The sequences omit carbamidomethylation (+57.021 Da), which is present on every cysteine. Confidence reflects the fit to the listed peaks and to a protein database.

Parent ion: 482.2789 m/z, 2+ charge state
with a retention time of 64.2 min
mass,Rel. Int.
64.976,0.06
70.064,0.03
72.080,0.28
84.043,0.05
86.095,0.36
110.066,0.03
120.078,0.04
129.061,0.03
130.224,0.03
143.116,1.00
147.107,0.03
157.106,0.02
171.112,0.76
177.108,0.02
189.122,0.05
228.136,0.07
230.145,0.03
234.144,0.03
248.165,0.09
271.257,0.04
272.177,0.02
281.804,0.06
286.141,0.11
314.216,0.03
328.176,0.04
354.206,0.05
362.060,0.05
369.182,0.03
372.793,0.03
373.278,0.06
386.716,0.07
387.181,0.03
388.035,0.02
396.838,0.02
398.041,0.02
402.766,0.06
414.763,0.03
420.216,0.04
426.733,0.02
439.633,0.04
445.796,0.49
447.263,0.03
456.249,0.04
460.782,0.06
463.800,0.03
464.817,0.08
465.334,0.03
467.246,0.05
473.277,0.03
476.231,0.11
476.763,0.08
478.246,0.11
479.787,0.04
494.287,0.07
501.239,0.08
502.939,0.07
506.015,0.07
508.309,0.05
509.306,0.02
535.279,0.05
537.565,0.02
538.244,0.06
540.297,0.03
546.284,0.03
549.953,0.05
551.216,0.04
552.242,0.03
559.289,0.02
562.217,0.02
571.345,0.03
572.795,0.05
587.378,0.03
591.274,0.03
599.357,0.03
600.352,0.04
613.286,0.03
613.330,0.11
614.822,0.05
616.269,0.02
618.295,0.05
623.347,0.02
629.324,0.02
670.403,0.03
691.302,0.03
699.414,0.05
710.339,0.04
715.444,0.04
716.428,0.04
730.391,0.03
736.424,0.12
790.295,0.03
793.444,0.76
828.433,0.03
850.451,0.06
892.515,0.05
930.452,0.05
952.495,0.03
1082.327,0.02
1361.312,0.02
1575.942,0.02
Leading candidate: AVGLDFLTK - secure
Calculated mass: 962.5437 Da
Mass error: -0.5 ppm
Backbone bonds with an ion: 6 of 8
Precursor neutral mass: 962.543 Da
Order not fixed by the main ion series: F6-L7, T8-K9
What each peak is: 72.08 -> immonium V; 86.10 -> immonium L/I; 143.12 -> a2; 171.11 -> b2; 228.14 -> b3; 248.17 -> y2; 286.14 -> int GLD; 456.25 -> b5; 473.28 -> p-H2O++; 508.31 -> y4; 623.35 -> y5; 736.42 -> y6; 793.44 -> y7; 892.52 -> y8

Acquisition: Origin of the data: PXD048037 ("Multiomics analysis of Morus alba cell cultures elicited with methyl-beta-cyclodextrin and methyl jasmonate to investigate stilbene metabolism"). The analysed material came from Morus alba. The peptides result from digestion with trypsin. The spectra come from 6550 iFunnel Q-TOF LC/MS, and fragmentation was by CID.